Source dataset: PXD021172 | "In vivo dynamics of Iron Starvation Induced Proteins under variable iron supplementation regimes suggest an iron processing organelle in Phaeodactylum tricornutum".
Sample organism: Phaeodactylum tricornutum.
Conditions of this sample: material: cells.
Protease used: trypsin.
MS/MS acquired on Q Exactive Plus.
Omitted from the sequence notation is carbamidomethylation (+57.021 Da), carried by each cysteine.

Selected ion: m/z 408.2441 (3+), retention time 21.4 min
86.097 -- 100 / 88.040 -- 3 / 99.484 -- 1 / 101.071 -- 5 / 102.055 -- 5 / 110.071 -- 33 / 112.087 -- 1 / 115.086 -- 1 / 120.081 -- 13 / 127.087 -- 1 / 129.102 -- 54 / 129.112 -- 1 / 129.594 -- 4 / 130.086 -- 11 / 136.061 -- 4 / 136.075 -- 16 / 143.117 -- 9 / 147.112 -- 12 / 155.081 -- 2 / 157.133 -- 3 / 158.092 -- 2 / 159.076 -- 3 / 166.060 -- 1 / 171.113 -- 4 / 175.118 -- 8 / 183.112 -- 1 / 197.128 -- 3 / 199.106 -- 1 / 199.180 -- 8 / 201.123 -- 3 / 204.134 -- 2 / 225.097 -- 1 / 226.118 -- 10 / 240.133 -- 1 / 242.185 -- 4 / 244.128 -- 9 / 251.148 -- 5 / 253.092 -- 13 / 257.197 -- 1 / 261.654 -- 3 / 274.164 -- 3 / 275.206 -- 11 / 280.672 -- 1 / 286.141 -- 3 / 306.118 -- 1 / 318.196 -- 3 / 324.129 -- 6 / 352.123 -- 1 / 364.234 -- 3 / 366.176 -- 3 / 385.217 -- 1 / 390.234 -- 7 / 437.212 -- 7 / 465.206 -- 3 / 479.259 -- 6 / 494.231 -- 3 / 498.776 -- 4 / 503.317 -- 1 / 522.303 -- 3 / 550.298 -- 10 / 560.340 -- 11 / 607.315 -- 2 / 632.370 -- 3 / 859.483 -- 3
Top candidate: LLHDAIGLDKK
Conf.: near certain
PTMs: none; Matched intensity: 75%; Bond coverage: 9 of 10; Protein: glutamate synthase (ferredoxin) (PHATRDRAFT_56605, B7FPU3); Species: Phaeodactylum tricornutum
Peak identities: 147.112 = y1, 275.206 = y2, 390.234 = y3, 503.317 = y4, 560.340 = y5, 280.672 = y5^2+, 859.483 = y8, 498.776 = y9^2+, 364.234 = b3, 479.259 = b4, 240.133 = b4^2+, 550.298 = b5, 129.102 = y1-18, 130.086 = y1-17, 257.197 = y2-18, 129.594 = y2-17^2+, 199.180 = a2, 522.303 = a5, 143.117 = int. IG-28, 171.113 = int. IG, 225.097 = int. HD-28, 244.128 = int. DK, 251.148 = int. LH, 253.092 = int. HD, 286.141 = int. GLD, 324.129 = int. HDA, 366.176 = int. LHD, 437.212 = int. LHDA, 86.097 = L/I immonium, 88.040 = D immonium, 110.071 = H immonium